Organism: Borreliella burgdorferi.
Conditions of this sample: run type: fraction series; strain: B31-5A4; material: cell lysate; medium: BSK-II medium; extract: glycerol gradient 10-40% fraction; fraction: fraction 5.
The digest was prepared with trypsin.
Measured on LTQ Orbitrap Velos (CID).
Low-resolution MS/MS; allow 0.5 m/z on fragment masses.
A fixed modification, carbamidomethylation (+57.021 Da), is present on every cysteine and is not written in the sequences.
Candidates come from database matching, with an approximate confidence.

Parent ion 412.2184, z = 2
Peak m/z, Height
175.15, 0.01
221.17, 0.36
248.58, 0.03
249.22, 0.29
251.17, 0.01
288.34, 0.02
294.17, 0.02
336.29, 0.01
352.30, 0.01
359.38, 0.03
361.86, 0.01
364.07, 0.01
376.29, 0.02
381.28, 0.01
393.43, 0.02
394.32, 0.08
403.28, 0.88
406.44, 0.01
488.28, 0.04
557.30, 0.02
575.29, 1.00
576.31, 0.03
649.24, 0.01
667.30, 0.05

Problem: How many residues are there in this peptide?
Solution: The peptide has 7 residues.

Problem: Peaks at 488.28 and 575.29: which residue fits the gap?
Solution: Gap: 87.01 | Match: serine (S) | Residue mass: 87.03

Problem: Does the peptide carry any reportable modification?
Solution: No reportable modification.

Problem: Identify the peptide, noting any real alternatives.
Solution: TFSEAIR
Confidence: confident

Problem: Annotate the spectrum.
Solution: y3 (359.38), y4 (488.28), y5 (575.29), b2 (249.22), y5-H2O (557.30), a2 (221.17), precursor-H2O++ (403.28), y5 iso1 (576.31)